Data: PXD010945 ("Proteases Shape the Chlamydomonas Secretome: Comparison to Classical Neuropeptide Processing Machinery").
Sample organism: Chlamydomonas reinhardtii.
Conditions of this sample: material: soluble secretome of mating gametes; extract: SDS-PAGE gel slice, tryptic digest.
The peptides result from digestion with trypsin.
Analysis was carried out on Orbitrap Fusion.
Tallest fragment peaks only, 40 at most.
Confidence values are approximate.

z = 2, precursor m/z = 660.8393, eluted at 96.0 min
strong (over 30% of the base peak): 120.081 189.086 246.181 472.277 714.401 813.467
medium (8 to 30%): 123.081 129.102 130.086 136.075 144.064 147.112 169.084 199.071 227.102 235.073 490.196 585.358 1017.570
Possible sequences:
* DTSGFVELPEVK - very high
Monoisotopic mass: 1319.6609 Da
Cleavages seen: 7 of 11
Species: Chlamydomonas reinhardtii
Precursor neutral mass: 1319.664 Da
Order taken from the database: D1-S3, G4-F5, P9-E10
Peak identities:
y4 472.277
y6 714.401
imm F 120.081
y7 813.467
a2 189.086
y2 246.181
b2-H2O 199.071
y1 147.112
internal-PE 227.102
y9 1017.570
y1-NH3 130.086
y5 585.358
b5-H2O 490.196
y1-H2O 129.102